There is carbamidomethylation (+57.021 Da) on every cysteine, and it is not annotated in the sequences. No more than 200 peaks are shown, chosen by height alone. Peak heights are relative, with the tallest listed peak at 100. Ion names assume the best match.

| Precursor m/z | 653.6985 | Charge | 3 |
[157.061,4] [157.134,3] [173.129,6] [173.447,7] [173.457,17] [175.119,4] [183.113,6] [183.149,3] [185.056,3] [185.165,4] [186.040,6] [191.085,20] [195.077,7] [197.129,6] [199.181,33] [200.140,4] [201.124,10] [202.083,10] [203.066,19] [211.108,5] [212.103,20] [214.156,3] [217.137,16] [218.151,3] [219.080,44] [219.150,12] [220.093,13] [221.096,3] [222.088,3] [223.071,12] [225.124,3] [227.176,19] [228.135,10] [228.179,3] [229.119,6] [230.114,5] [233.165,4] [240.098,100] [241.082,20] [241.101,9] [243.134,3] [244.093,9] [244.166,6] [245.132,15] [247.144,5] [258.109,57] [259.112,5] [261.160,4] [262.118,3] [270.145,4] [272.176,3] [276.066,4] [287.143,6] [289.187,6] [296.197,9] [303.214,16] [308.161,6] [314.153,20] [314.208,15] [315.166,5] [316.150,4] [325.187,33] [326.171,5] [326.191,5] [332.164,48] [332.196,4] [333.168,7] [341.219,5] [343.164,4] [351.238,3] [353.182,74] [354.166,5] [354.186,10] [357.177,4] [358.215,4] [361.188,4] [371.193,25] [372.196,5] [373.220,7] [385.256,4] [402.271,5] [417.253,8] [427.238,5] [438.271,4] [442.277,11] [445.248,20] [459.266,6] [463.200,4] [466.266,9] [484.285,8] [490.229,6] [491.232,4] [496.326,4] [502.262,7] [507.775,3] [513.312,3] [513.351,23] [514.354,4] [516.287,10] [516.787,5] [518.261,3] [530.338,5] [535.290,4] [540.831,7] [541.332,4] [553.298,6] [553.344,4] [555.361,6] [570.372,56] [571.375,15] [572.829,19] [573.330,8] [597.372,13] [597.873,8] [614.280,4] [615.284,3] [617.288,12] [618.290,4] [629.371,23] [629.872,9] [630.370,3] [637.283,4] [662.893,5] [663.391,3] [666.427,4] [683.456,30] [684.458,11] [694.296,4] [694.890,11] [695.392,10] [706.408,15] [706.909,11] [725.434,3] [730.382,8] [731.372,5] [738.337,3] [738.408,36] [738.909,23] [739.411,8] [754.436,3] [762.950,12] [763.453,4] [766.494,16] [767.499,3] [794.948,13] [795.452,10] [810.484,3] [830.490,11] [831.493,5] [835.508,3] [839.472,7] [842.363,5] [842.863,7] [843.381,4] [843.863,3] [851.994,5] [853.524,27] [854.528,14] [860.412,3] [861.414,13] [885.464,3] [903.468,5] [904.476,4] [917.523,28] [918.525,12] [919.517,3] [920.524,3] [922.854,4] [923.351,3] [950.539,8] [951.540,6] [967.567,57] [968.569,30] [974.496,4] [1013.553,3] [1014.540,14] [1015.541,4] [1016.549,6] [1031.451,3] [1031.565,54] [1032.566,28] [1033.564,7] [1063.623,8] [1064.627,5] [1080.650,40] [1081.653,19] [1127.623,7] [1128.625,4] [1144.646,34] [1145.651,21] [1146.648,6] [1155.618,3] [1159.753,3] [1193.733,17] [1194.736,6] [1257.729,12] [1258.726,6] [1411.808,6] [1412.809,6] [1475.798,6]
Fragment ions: 303.214 (y2); 513.351 (y4); 570.372 (y5); 683.456 (y6); 830.490 (y7); 917.523 (y8); 459.266 (y8++); 1031.565 (y9); 516.287 (y9++); 1144.646 (y10); 572.829 (y10++); 1257.729 (y11); 629.371 (y11++); 694.890 (y12++); 1475.798 (y13); 738.408 (y13++); 794.948 (y14++); 258.109 (b2); 371.193 (b3); 200.140 (y3-NH3++); 496.326 (y4-NH3); 553.344 (y5-NH3); 666.427 (y6-NH3); 766.494 (y7-CH4SO); 853.524 (y8-CH4SO); 967.567 (y9-CH4SO); 1013.553 (y9-H2O); 1014.540 (y9-NH3); 484.285 (y9-CH4SO++); 507.775 (y9-NH3++); 1080.650 (y10-CH4SO); 1127.623 (y10-NH3); 540.831 (y10-CH4SO++); 1193.733 (y11-CH4SO); 597.372 (y11-CH4SO++); 662.893 (y12-CH4SO++); 1411.808 (y13-CH4SO); 706.408 (y13-CH4SO++); 762.950 (y14-CH4SO++); 240.098 (b2-H2O); 241.082 (b2-NH3); 353.182 (b3-H2O); 354.166 (b3-NH3); 466.266 (b4-H2O); 553.298 (b5-H2O); 230.114 (a2); 173.129 (int(LS-CO)); 183.113 (int(LS-H2O)); 191.085 (int(SM-CO)); 199.181 (int(LL-CO)); 201.124 (int(LS)); 202.083 (int(NS)); 217.137 (int(ML-CO)); 219.080 (int(SM)); 227.176 (int(LL)); 228.135 (int(LN)); 245.132 (int(ML)); 296.197 (int(LLS-H2O)); 314.153 (int(LSM-H2O)); 314.208 (int(LLS)); 315.166 (int(LNS)); 332.164 (int(LSM)); 341.219 (int(LLN)); 358.215 (int(MLL)); 445.248 (int(LLSM)); 228.179 (int(LL) 13C); 241.101 (b2-H2O 13C); 259.112 (b2 13C); 333.168 (int(LSM) 13C); 354.186 (b3-H2O 13C); 372.196 (b3 13C); 514.354 (y4 13C); 516.787 (y9++ 13C); 541.332 (y10-CH4SO++ 13C); 571.375 (y5 13C); 573.330 (y10++ 13C); 597.873 (y11-CH4SO++ 13C); 629.872 (y11++ 13C); 630.370 (y11++ 13C2); 663.391 (y12-CH4SO++ 13C); 684.458 (y6 13C); 695.392 (y12++ 13C); 706.909 (y13-CH4SO++ 13C); 738.909 (y13++ 13C); 739.411 (y13++ 13C2); 763.453 (y14-CH4SO++ 13C); 767.499 (y7-CH4SO 13C); 795.452 (y14++ 13C); 831.493 (y7 13C); 854.528 (y8-CH4SO 13C); 918.525 (y8 13C); 968.569 (y9-CH4SO 13C); 1015.541 (y9-NH3 13C); 1032.566 (y9 13C); 1033.564 (y9 13C2); 1081.653 (y10-CH4SO 13C); 1128.625 (y10-NH3 13C); 1145.651 (y10 13C); 1146.648 (y10 13C2); 1194.736 (y11-CH4SO 13C); 1258.726 (y11 13C); 1412.809 (y13-CH4SO 13C)
Top hit: EQLLSMLLNSM(ox)LGPIRK
ID confidence: very high
PTMs: oxidation on M11 | Theoretical neutral mass: 1958.0693 Da | Precursor error: +2.2 ppm | Bonds covered: 13 of 16 | Source protein: Large ribosomal subunit protein uL10 (rplJ, Q8RHI4) | Residues: 137-153 | Precursor neutral mass: 1958.074 Da | Order not shown by the fragments: E1-Q2, P14-I15, R16-K17

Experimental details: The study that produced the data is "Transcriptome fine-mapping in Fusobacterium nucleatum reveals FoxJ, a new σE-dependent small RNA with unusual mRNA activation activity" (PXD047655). Sample: Fusobacterium nucleatum subsp. nucleatum ATCC 23726. Proteins were proteolysed with trypsin. MS/MS on Orbitrap Fusion, fragmentation by HCD.